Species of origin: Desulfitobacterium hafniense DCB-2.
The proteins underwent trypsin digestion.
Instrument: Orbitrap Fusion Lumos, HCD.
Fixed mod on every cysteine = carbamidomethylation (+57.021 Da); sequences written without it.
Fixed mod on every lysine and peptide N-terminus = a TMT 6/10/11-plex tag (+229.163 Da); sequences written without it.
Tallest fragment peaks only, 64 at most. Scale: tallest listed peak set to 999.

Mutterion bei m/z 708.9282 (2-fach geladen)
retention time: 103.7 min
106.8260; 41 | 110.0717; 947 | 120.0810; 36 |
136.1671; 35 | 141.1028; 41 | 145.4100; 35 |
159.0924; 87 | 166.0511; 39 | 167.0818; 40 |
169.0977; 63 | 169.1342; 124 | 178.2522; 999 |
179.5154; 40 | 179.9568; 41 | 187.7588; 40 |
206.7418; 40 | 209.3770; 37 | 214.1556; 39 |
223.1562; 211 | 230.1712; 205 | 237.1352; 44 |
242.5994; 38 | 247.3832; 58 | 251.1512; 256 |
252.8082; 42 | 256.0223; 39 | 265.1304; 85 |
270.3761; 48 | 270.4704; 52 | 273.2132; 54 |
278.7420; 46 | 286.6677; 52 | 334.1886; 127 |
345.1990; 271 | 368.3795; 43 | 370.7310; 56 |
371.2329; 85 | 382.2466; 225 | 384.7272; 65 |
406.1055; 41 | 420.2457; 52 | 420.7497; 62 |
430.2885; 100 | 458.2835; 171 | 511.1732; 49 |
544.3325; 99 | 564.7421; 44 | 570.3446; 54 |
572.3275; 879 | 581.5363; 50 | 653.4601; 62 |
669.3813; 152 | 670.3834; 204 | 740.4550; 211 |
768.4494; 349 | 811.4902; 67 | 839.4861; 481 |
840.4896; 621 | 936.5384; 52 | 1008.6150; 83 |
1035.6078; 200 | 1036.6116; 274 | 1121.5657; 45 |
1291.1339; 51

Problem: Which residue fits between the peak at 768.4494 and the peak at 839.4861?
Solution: Observed difference: 71.0367. Matching residue: alanine (A). Residue mass: 71.0371.

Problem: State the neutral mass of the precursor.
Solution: The value is 1415.842 Da, the product of (m/z − 1.00728) and 2.

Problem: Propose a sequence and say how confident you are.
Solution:
1. DINPVAPVHLL | very strong

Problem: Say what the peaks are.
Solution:
m/z 110.0717: imm H
m/z 572.3275: b3
m/z 839.4861: b6
m/z 768.4494: b5
m/z 345.1990: b1
m/z 251.1512: internal-HL
m/z 382.2466: y3
m/z 740.4550: a5
m/z 223.1562: internal-HL-CO
m/z 230.1712: whole tag
m/z 1035.6078: b8
m/z 458.2835: b2
m/z 669.3813: b4
m/z 334.1886: internal-PVH
m/z 430.2885: a2
m/z 544.3325: a3
m/z 811.4902: a6
m/z 169.0977: internal-AP
m/z 936.5384: b7
m/z 237.1352: internal-VH
m/z 141.1028: internal-AP-CO